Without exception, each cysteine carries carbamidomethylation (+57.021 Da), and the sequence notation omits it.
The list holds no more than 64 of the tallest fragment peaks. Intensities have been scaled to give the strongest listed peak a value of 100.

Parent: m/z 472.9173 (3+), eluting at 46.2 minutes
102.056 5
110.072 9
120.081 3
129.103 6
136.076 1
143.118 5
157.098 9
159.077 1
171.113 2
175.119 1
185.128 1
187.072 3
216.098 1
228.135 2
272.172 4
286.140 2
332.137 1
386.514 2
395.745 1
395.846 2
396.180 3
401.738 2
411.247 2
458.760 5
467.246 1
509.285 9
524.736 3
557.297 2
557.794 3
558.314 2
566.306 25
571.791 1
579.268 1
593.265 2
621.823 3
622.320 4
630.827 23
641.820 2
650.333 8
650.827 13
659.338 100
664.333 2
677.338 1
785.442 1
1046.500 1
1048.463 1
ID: VGENTNNLFRPR
Match probability: 0.99
Not ruled out: none in contention
Modified residues: none
Formula: C60H97N21O19
Error: +2.2 ppm
Observed mass: 1415.730 Da
Order taken from the database: N7-R10
Peak identities:
ion	m/z
y1 +R	175.119
y2 +P	272.172
y6 2+	401.738
y7 2+ +N	458.760
y8 2+ +T	509.285
y9 2+ +N	566.306
y10 2+ +E	630.827
y11 2+ +G	659.338
b2 +VG	157.098
b3 +E	286.140
b11 2+	621.823
y3-NH3	411.247
y4-NH3	558.314
y6-NH3	785.442
y9-H2O 2+	557.297
y9-NH3 2+	557.794
y11-H2O 2+	650.333
y11-NH3 2+	650.827
a2	129.103
prec-NH3 3+	467.246
int. GE-CO	159.077
int. GE	187.072
int. NT	216.098
int. NL	228.135
imm E	102.056
imm F	120.081
b11 2+ isotope	622.320

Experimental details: The specimen is from Homo sapiens. The method of fragmentation was HCD.